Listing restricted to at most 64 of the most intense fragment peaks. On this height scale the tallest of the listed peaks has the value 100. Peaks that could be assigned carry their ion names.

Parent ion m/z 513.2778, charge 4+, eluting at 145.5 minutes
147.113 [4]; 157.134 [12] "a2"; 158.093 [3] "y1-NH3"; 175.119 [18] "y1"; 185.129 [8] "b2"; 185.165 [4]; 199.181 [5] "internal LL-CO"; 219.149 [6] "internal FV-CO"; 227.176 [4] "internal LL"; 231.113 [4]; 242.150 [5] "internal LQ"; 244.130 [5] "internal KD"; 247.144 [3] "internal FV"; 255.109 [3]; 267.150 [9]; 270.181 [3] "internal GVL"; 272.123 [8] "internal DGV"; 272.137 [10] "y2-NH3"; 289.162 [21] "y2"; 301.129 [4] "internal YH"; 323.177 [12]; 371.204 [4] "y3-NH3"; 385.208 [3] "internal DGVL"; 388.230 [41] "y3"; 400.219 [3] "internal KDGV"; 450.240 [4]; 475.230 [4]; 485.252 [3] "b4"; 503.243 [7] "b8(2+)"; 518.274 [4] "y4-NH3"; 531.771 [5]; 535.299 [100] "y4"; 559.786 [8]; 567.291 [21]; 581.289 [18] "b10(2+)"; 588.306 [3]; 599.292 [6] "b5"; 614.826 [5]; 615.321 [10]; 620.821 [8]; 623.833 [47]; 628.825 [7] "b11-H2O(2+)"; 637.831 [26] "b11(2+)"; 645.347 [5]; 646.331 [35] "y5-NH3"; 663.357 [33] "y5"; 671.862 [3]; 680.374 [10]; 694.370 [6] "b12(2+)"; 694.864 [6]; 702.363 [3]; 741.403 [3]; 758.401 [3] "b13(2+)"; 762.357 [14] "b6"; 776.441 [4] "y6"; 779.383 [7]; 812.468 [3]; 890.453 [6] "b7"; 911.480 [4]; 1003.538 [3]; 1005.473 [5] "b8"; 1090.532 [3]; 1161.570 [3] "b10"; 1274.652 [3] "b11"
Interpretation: ALYHNYKDGVLLQFVNR [99%]
PTMs: none | Formula: C95H144N26O25 | Mass error: +1.2 ppm | Cleavages seen: 13 of 16 | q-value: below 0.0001 | Taxon: Drosophila melanogaster | Neutral mass: 2049.082 Da | Stretches of unproven order: A1-L2, Y3-H4, G9-V10

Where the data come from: Sampled organism(s): Drosophila melanogaster. Sample details: strain: S2R+; material: cells; genotype: control knockdown (lacZ dsRNA). For digestion, trypsin was used. Fragmentation by HCD; spectra measured on Q Exactive Plus.